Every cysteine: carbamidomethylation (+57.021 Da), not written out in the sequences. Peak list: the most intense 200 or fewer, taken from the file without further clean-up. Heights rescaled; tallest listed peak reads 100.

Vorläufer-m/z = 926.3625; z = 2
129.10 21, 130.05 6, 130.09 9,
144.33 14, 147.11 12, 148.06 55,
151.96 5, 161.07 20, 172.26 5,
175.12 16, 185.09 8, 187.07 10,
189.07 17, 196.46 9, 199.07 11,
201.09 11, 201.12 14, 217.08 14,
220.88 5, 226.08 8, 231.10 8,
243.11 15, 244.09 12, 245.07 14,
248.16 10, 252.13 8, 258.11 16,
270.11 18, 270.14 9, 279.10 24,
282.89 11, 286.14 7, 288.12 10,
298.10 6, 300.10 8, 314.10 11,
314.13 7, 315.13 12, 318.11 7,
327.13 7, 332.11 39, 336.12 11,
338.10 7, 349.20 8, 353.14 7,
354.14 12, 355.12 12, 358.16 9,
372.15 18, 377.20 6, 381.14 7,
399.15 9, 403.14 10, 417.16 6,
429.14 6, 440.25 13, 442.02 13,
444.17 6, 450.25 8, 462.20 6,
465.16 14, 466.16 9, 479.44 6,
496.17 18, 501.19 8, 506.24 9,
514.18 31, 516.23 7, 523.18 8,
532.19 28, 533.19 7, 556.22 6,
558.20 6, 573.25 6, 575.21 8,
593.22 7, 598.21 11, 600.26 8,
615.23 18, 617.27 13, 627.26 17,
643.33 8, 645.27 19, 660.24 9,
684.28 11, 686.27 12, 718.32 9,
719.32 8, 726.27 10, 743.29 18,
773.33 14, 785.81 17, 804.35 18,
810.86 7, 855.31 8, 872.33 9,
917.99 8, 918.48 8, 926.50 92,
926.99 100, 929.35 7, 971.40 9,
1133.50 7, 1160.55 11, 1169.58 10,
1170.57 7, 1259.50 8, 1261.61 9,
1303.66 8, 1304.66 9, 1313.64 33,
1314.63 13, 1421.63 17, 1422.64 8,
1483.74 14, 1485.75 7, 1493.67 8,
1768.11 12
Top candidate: EASEDIGADQENQEGME (prob. 99%)
PTMs: none
Molecular formula: C71H110N20O36S
Monoisotopic mass: 1850.7112 Da
Precursor mass error: -0.4 ppm
Share of listed intensity explained: 31%
Backbone bonds with an ion: 11 of 16
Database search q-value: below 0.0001
From protein: Pre-mRNA 3'-end-processing factor FIP1 (fip1l1b, A0A671YH15)
Protein positions: 570-586
Species: Sparus aurata
Precursor neutral mass: 1850.710 Da
Order not shown by the fragments: E1-A2, G7-A8, D9-N12
Annotated peaks:
y1-H2O: 130.05
y1: 148.06
b2: 201.09
GAD internal: 244.09
b3-H2O: 270.11
y2: 279.10
DIG internal: 286.14
b3: 288.12
SED-H2O internal: 314.10
ADQ internal: 315.13
y3-H2O: 318.11
SED internal: 332.11
y3: 336.12
QEN-H2O internal: 354.14
EDI internal: 358.16
QEN internal: 372.15
b4-H2O: 399.15
ASED internal: 403.14
b4: 417.16
ADQE internal: 444.17
y4: 465.16
ENQE internal: 501.19
b5-H2O: 514.18
b5: 532.19
b5 iso1: 533.19
y5-H2O: 575.21
y5: 593.22
a6: 617.27
b6-H2O: 627.26
b6: 645.27
b7-H2O: 684.28
b8: 773.33
b12: 1259.50

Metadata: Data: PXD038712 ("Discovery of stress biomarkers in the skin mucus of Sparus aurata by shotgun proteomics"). Species: Sparus aurata. Recorded for this sample: material: skin mucus; treatment: hypoxia. Protein digestion was performed with trypsin. The experiment used Q Exactive as its mass spectrometer.